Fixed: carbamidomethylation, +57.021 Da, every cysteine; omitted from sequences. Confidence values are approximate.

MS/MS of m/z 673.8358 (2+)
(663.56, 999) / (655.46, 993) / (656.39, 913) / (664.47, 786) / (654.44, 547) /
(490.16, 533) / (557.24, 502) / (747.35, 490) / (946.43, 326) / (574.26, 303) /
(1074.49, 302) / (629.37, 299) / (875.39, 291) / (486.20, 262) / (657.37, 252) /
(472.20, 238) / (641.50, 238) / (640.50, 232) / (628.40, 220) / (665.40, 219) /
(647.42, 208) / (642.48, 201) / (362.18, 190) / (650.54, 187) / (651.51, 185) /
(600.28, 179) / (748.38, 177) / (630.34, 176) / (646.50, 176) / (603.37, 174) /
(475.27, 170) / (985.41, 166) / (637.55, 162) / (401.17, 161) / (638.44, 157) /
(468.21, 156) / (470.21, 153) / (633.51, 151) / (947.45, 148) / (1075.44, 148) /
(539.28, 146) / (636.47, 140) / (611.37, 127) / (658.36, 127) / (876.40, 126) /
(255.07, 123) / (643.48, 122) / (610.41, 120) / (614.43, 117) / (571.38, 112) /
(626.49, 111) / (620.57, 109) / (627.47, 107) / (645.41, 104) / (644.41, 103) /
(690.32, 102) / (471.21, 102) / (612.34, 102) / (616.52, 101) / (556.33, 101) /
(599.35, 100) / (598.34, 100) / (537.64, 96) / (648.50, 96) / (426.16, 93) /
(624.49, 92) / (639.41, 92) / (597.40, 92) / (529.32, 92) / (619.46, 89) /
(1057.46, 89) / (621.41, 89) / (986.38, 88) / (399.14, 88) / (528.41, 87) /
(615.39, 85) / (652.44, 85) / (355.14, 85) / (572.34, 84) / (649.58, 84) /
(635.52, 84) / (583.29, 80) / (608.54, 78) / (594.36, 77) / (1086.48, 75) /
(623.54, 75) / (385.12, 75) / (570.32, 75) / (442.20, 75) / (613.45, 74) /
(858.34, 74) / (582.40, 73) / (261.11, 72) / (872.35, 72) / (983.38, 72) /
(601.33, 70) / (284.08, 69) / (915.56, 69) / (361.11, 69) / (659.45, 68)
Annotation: 261.11 (y_2 +NK); 362.18 (y_3 +T); 475.27 (y_4 +L); 690.32 (y_6 +SQ); 747.35 (y_7 +G); 875.39 (y_8 +Q); 946.43 (y_9 +A); 1074.49 (y_10 +Q); 401.17 (b_3 +[Acetyl]-VMQ); 472.20 (b_4 +A); 600.28 (b_5 +Q); 872.35 (b_8 +GSQ); 985.41 (b_9 +L); 1086.48 (b_10 +T); 858.34 (y_8-NH3); 1057.46 (y_10-NH3); 594.36 (y_11-H2O(2+)); 255.07 (b_2-H2O); 583.29 (b_5-NH3); 603.37 (y_5 or y_11(2+)); 601.33 (b_5 iso1); 748.38 (y_7 iso1); 876.40 (y_8 iso1); 947.45 (y_9 iso1); 986.38 (b_9 iso1); 1075.44 (y_10 iso1)
Candidate sequences:
* [Acetyl]-VMQAQGSQLTNK | medium
Neutral mass: 1345.657 Da

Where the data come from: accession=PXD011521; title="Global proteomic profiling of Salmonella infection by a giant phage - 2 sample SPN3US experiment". Protein cleavage by trypsin. MS/MS acquired on LTQ Orbitrap Velos. Low-resolution MS/MS; allow 0.5 m/z on fragment masses.